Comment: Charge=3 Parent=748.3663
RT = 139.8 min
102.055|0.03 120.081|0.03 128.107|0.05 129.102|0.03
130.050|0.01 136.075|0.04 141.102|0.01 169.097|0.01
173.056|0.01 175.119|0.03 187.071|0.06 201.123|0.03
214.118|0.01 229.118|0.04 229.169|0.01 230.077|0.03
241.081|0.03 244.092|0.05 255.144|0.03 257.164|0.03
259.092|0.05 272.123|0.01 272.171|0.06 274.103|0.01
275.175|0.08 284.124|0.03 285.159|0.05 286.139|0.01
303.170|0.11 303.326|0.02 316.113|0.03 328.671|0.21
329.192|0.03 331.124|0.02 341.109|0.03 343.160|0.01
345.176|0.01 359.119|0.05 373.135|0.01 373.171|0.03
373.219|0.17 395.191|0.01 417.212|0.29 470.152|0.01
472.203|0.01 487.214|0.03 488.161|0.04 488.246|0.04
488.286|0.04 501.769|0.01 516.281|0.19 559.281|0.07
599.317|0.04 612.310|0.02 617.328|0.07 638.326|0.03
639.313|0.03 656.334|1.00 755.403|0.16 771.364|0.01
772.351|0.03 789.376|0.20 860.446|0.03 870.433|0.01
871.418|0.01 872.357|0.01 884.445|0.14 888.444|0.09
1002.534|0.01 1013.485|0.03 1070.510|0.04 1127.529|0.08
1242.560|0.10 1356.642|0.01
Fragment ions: E immonium 102.055 | F immonium 120.081 | a1 128.107 | int. PA-CO 141.102 | int. PA 169.097 | int. GD 173.056 | y1 175.119 | int. GE 187.071 | int. VT 201.123 | int. NV 214.118 | int. ID 229.118 | int. DGG 230.077 | int. EE-H2O 241.081 | int. GGE 244.092 | y2-NH3 255.144 | int. EE 259.092 | int. GDV 272.123 | y2 272.171 | int. TGD 274.103 | a2 275.175 | int. PAD 284.124 | b2-H2O 285.159 | int. IDG 286.139 | b2 303.170 | int. GEE 316.113 | y6++ 328.671 | int. IDGG 343.160 | int. DGGE 359.119 | int. GGEE 373.135 | int. VTGD 373.171 | y3 373.219 | b3 417.212 | y4 488.246 | a4 488.286 | b4 516.281 | y5 559.281 | b5-H2O 599.317 | b5 617.328 | y6-H2O 638.326 | y6-NH3 639.313 | y6 656.334 | y7 755.403 | b7-H2O 771.364 | b7-NH3 772.351 | b7 789.376 | a8 860.446 | b8-H2O 870.433 | b8-NH3 871.418 | y8 884.445 | b8 888.444 | y9 1013.485 | y10 1070.510 | y11 1127.529 | y12 1242.560
Peptide call: [+42.0106]-IFNVTGDVIDGGEEVPADTPR
ID confidence: fair
Close rivals: -

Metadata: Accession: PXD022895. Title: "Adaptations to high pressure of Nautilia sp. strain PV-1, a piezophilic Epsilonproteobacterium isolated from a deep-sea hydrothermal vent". The specimen is from Nautilia sp. PV-1. The proteins were cleaved with trypsin. The measurements were made on Q Exactive HF.